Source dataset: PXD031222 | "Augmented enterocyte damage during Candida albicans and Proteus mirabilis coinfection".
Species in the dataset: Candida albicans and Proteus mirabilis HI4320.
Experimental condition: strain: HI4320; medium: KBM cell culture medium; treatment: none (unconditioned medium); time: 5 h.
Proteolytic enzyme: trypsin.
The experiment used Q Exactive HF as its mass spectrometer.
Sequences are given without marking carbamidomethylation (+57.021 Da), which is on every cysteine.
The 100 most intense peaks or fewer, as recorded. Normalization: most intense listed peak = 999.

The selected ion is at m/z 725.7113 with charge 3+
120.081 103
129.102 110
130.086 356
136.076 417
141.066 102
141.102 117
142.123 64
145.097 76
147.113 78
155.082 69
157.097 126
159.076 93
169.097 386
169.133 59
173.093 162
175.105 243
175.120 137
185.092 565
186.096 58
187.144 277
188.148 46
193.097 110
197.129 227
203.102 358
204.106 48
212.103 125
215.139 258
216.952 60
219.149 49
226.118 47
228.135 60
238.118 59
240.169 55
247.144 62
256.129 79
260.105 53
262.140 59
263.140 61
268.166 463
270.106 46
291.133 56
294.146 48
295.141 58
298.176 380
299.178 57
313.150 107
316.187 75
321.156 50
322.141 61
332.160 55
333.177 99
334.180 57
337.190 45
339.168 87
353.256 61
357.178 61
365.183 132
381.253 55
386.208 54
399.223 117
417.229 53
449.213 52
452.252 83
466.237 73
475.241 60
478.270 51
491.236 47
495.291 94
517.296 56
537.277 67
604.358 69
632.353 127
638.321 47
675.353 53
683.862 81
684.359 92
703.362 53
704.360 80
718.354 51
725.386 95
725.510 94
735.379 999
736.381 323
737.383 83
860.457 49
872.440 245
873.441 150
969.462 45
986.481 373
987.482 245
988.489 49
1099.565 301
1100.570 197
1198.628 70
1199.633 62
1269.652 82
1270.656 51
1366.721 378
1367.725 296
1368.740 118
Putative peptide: TTLTATGYPAVINHPTAYQR
Assignment confidence: very strong
Modifications: none; Precursor mass error: +0.0 ppm; Intensity explained: 74%; Backbone bonds with an ion: 14 of 19; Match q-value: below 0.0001; Taxon: Proteus mirabilis; Measured neutral mass: 2174.112 Da; Order taken from the database: A5-Y8, Y18-Q19
Peak assignments:
| m/z | ion |
|---|---|
| 735.379 | y6 |
| 185.092 | b2-18 |
| 268.166 | int(PAV) |
| 136.076 | immonium Y |
| 169.097 | int(PA) |
| 298.176 | b3-18 |
| 1366.721 | y12 |
| 986.481 | y8 |
| 203.102 | b2 |
| 736.381 | y6 isotope |
| 1099.565 | y9 |
| 1367.725 | y12 isotope |
| 187.144 | int(TL-28) |
| 215.139 | int(TL) |
| 872.440 | y7 |
| 987.482 | y8 isotope |
| 175.105 | a2 |
| 197.129 | int(TL-18) |
| 1100.570 | y9 isotope |
| 173.093 | int(TA) |
| 873.441 | y7 isotope |
| 175.120 | y1 |
| 632.353 | int(PAVINH) |
| 1368.740 | y12 2nd isotope |
| 141.102 | int(PA-28) |
| 399.223 | b4-18 |
| 141.066 | int(TG-18) |
| 495.291 | int(PAVIN) |
| 159.076 | int(TG) |
| 684.359 | y12^2+ isotope |
| 737.383 | y6 2nd isotope |
| 1269.652 | y11 |
| 683.862 | y12^2+ |
| 145.097 | int(TA-28) |
| 316.187 | b3 |
| 466.237 | y3 |
| 1198.628 | y10 |
| 155.082 | int(TA-18) |
| 537.277 | y4 |
| 1199.633 | y10 isotope |
| 322.141 | int(TGY) |
| 228.135 | int(IN) |
| 186.096 | b2-18 isotope |
| 299.178 | b3-18 isotope |
| 332.160 | int(YPA) |
| 417.229 | b4 |
| 675.353 | y12-17^2+ |
| 449.213 | y3-17 |
| 718.354 | y6-17 |
| 1270.656 | y11 isotope |
| 988.489 | y8 2nd isotope |
| 204.106 | b2 isotope |
| 638.321 | y5 |
| 188.148 | int(TL-28) isotope |
| 969.462 | y8-17 |